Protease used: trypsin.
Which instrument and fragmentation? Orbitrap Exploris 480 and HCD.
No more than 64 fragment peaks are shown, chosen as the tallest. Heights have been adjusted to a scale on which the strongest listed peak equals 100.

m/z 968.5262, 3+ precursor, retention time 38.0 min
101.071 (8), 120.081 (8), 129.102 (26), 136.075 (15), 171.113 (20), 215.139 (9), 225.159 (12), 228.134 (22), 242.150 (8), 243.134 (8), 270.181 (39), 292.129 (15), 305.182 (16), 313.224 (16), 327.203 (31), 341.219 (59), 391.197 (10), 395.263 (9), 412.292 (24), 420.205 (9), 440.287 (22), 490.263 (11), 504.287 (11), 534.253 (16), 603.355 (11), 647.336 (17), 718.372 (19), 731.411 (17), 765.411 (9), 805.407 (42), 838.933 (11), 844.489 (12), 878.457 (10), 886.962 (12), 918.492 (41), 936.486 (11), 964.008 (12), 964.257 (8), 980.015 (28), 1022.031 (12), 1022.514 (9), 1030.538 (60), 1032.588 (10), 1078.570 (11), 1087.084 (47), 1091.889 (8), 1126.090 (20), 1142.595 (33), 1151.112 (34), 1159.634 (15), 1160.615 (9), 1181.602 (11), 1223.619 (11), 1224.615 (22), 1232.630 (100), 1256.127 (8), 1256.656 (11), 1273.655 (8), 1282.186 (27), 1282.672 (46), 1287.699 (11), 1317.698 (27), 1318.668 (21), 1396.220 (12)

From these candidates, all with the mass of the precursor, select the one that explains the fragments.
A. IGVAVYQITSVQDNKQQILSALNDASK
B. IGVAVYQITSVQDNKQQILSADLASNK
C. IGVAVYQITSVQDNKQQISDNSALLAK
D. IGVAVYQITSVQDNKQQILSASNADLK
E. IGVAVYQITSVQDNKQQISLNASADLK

A
The matched b and y ions number 27 for A, 24 for B, 21 for C, 24 for D and 22 for E.

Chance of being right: 99%
Labelled peaks: 101.071 imm(Q) | 129.102 y1-H2O | 136.075 imm(Y) | 171.113 b2 | 215.139 int(IT) | 228.134 int(VQ) | 242.150 int(QI) | 270.181 b3 | 292.129 int(YQ) | 305.182 y3 | 313.224 a4 | 327.203 int(GVAV) | 341.219 b4 | 391.197 int(VYQ) | 412.292 a5 | 420.205 y4 | 440.287 b5 | 504.287 int(VYQI) | 534.253 y5 | 603.355 b6 | 647.336 y6 | 718.372 y7 | 731.411 b7 | 765.411 y14^2+ | 805.407 y8 | 844.489 b8 | 878.457 y16-NH3^2+ | 886.962 y16^2+ | 918.492 y9 | 936.486 y17^2+ | 980.015 y18^2+ | 1022.031 y19-NH3^2+ | 1030.538 y19^2+ | 1032.588 b10 | 1078.570 y20-NH3^2+ | 1087.084 y20^2+ | 1142.595 y11-NH3 | 1151.112 y21^2+ | 1159.634 y11 | 1223.619 y22-H2O^2+ | 1232.630 y22^2+ | 1273.655 y23-NH3^2+ | 1282.186 y23^2+ | 1287.699 y12 | 1317.698 y24^2+